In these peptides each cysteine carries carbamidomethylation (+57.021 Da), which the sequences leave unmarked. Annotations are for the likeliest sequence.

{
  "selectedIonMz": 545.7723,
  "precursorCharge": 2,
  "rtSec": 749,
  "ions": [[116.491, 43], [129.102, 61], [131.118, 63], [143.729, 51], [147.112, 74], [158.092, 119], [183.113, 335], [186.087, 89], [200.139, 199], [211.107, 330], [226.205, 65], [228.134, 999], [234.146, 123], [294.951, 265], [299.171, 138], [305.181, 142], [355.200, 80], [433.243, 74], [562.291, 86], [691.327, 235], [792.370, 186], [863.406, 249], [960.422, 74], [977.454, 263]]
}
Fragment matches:
  147.112 y1
  234.146 y2
  305.181 y3
  433.243 y4
  562.291 y5
  691.327 y6
  792.370 y7
  863.406 y8
  977.454 y9
  228.134 b2
  299.171 b3
  129.102 y1-H2O
  960.422 y9-NH3
  211.107 b2-NH3
  200.139 a2
  158.092 internal NA-CO
  186.087 internal NA
Top candidate: INATEEQASK (secure, 99%)
Formula: C44H75N13O19 | Calculated mass: 1089.5302 Da | Explained intensity: 79% | Backbone bonds with an ion: 9 of 9 | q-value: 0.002 | Measured neutral mass: 1089.530 Da | Stretches of unproven order: none

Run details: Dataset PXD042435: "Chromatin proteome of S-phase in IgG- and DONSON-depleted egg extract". Sample from Xenopus laevis. Sample details: material: egg extract replicating chromatin; fraction: band 03. Digestion of the proteins employed trypsin. Acquired on Orbitrap Fusion Lumos.